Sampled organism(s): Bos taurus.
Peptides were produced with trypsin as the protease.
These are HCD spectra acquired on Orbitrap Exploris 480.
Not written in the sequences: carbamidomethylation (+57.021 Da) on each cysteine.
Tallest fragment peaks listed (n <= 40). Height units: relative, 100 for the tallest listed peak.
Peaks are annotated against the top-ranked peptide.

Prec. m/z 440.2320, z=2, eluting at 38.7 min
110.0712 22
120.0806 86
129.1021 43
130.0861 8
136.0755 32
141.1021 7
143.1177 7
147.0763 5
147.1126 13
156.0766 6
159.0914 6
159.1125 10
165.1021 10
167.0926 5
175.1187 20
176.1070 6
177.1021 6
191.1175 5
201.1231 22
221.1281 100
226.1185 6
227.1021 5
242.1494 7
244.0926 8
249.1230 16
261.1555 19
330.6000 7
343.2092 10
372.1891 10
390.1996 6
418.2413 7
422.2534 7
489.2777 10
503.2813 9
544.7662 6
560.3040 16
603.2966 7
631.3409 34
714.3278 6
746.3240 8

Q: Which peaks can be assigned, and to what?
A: 120.08 immonium F, 129.10 y1-18, 130.09 y1-17, 147.11 y1, 221.13 a2, 242.15 int. AGI, 244.09 int. EN, 249.12 b2, 261.16 y2, 372.19 y3-18, 390.20 y3, 503.28 y4, 560.30 y5, 631.34 y6

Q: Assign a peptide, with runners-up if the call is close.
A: TFAGIENK 99%

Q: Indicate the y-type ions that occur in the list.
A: y1, y2, y3, y4, y5 and y6.

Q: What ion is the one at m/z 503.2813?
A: The annotation at m/z 503.2813 is y4, which stands for the last 4 residues (IENK), charge 1+.

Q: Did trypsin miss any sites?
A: No site was missed.

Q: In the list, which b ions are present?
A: b2.